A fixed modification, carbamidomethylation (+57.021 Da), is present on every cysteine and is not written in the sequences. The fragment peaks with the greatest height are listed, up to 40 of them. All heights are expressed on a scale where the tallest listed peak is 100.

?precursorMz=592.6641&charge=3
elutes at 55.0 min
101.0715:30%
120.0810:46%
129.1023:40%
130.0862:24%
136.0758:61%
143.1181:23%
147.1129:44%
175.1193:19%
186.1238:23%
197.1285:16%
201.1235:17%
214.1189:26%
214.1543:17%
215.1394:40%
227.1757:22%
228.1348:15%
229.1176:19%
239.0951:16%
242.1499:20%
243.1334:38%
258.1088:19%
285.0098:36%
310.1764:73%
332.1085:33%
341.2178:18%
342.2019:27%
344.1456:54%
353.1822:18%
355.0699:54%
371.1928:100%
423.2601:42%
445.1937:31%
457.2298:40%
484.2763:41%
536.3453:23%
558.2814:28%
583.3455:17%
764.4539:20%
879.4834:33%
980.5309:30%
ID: LEQLVNVTDDLLIYK (near certain)
Modified residues: none; Chemical formula: C81H134N18O26; Calculated mass: 1774.9717 Da; Intensity explained: 80%; Cleavages seen: 11 of 14; From protein: Tektin-1 (TEKT1, Q969V4); Location: 81-95
Annotation: y1 +K 147.1129, y2 +Y 310.1764, y3 +I 423.2601, y4 +L 536.3453, y6 +DL 764.4539, y7 +D 879.4834, y8 +T 980.5309, b2 +LE 243.1334, b3 +Q 371.1928, b4 +L 484.2763, b5 +V 583.3455, y1-H2O 129.1023, y1-NH3 130.0862, b3-H2O 353.1822, a2 215.1394, internal-VN-CO 186.1238, internal-VT 201.1235, internal-VN 214.1189, internal-QL-CO 214.1543, internal-LL 227.1757, internal-DL 229.1176, internal-QL 242.1499, internal-EQ 258.1088, internal-TDD 332.1085, internal-QLV 341.2178, internal-DLL 342.2019, internal-DDL 344.1456, internal-TDDL 445.1937, internal-DDLL 457.2298, imm. Q 101.0715, imm. Y 136.0758

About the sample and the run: Organism of origin: Homo sapiens. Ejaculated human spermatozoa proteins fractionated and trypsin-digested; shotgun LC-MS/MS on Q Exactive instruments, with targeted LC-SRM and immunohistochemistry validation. Recorded for this sample: material: ejaculated spermatozoa. Proteins were cut into peptides with trypsin. Fragmentation | HCD.